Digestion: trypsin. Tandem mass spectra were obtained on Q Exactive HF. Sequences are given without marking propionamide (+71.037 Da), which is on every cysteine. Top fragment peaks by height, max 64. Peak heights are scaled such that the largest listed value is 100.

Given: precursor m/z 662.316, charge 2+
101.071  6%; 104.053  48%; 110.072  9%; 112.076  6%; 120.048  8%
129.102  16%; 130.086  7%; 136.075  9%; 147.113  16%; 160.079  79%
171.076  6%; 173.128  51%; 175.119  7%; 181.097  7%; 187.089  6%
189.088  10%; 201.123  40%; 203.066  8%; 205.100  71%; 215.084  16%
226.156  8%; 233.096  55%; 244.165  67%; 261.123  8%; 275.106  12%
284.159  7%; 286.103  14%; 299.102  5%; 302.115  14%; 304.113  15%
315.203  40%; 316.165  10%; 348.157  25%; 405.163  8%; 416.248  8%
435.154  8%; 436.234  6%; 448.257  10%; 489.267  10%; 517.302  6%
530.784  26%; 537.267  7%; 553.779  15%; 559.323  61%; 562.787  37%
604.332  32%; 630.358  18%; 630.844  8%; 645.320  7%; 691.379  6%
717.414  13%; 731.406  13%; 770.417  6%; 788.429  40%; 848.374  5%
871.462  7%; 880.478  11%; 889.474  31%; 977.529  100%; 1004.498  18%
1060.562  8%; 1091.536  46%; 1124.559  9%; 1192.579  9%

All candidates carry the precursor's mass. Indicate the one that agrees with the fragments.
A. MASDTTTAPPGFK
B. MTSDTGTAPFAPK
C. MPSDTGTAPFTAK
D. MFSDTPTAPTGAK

B fits best. Matches among the b and y ions: 3 for A, 13 for B, 2 for C and 2 for D.

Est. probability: 99%
Assigned peaks: 104.053 (imm. M) | 129.102 (y1-H2O) | 130.086 (y1-NH3) | 147.113 (y1) | 171.076 (internal-TS-H2O) | 189.088 (internal-TS) | 203.066 (internal-SD) | 205.100 (a2) | 215.084 (b2-H2O) | 226.156 (y2-H2O) | 233.096 (b2) | 244.165 (y2) | 286.103 (internal-TSD-H2O) | 302.115 (b3-H2O) | 304.113 (internal-TSD) | 315.203 (y3) | 316.165 (internal-APF) | 405.163 (internal-TSDT) | 435.154 (b4) | 436.234 (y9-H2O 2+) | 537.267 (y11-H2O 2+) | 559.323 (y5) | 630.358 (y6) | 731.406 (y7) | 770.417 (y8-H2O) | 788.429 (y8) | 871.462 (y9-H2O) | 889.474 (y9) | 1004.498 (y10) | 1091.536 (y11) | 1192.579 (y12)
Another precursor seems to contribute: TVM[Oxidation]PYISTTPAK (2+), giving 201.123 (b2) | 348.157 (b3) | 416.248 (y4) | 604.332 (y6) | 717.414 (y7) | 880.478 (y8) | 977.529 (y9) | 1124.559 (y10)